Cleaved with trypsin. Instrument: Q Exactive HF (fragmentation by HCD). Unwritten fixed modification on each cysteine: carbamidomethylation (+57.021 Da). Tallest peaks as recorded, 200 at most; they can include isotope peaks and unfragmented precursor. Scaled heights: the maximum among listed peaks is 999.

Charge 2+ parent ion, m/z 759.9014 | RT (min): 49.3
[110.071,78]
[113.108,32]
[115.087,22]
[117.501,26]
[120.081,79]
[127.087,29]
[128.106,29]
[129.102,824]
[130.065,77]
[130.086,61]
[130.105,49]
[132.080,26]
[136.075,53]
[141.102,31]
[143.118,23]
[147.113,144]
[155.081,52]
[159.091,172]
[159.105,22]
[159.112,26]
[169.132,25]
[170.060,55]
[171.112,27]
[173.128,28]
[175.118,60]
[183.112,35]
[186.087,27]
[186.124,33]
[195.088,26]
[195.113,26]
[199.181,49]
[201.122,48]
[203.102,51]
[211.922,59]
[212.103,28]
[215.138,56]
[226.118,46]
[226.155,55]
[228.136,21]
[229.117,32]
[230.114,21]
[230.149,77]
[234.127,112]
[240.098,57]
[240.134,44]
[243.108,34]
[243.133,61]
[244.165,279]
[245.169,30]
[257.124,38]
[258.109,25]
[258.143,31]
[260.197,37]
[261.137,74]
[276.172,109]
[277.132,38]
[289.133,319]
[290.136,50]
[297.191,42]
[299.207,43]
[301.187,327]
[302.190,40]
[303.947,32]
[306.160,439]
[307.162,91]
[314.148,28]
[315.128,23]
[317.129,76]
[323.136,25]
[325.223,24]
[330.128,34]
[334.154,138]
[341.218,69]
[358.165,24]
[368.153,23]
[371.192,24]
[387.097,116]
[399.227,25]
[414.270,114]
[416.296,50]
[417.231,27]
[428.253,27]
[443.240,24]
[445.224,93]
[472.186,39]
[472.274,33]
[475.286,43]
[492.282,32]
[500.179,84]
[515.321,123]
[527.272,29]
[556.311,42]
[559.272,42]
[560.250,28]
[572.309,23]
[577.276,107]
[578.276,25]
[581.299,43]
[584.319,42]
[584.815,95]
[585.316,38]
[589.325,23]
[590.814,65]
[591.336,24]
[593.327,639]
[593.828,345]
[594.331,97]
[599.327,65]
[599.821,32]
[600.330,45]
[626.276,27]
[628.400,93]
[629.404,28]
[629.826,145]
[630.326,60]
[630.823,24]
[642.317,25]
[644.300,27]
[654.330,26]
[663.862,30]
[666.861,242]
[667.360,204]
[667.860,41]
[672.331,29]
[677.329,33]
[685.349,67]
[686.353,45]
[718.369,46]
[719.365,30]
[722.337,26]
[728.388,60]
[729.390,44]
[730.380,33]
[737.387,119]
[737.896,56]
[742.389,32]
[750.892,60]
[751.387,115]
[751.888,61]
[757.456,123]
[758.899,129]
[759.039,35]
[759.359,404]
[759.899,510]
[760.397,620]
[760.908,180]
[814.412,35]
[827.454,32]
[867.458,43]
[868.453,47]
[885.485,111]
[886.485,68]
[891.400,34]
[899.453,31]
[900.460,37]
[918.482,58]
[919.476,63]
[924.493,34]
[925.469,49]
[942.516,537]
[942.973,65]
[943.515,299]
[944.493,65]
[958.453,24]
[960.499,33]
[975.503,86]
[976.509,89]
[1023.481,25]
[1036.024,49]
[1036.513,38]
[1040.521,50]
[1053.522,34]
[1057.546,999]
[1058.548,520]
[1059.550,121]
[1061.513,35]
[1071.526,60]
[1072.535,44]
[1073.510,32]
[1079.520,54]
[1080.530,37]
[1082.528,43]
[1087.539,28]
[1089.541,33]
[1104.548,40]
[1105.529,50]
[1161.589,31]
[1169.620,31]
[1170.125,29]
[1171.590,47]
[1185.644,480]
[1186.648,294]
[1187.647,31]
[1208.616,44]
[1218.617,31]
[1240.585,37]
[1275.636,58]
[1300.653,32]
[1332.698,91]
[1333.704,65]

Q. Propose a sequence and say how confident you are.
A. WFKDGQELTLGPK 0.99

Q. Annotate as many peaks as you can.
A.
y1	147.11
y2	244.17
y3	301.19
y4	414.27
y5	515.32
y6	628.40
y9	942.52
y10	1057.55
y11	1185.64
y11^2+	593.33
y12^2+	666.86
b2	334.15
b4	577.28
b7	891.40
b9	1105.53
b10	1218.62
b11	1275.64
y1-H2O	129.10
y1-NH3	130.09
y2-H2O	226.16
y10-NH3	1040.52
y11-H2O^2+	584.32
y11-NH3^2+	584.82
b3-NH3	445.22
b4-NH3	560.25
a2	306.16
p-H2O^2+	750.89
p-NH3^2+	751.39
p^2+	759.90
int GP-CO	127.09
int LG-CO	143.12
int GP	155.08
int LG	171.11
int GQ	186.09
int LT	215.14
int QE-CO	230.11
int QE-H2O	240.10
int EL	243.13
int QE	258.11
int FK	276.17
int GQE	315.13
int QEL	371.19
Imm-F	120.08
Imm-W	159.09
y1-H2O 13C	130.11
y2 13C	245.17
y3 13C	302.19
a2 13C	307.16
b4 13C	578.28
y11-NH3^2+ 13C	585.32
y11^2+ 13C	593.83
y11^2+ 13C2	594.33
y6 13C	629.40
y12^2+ 13C	667.36
y12^2+ 13C2	667.86
p-NH3^2+ 13C	751.89
p^2+ 13C	760.40
y9 13C	943.52
y10 13C	1058.55
y10 13C2	1059.55
y11 13C	1186.65
y11 13C2	1187.65

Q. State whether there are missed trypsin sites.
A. 1 missed, following K3.

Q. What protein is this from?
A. Titin (Ttn, A2ASS6), residues 5500 to 5512.

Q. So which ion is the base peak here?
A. m/z 1057.546 is labelled y10, which refers to the last 10 residues (DGQELTLGPK), charge 1+.

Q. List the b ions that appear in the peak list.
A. b2, b4, b7, b9, b10 and b11.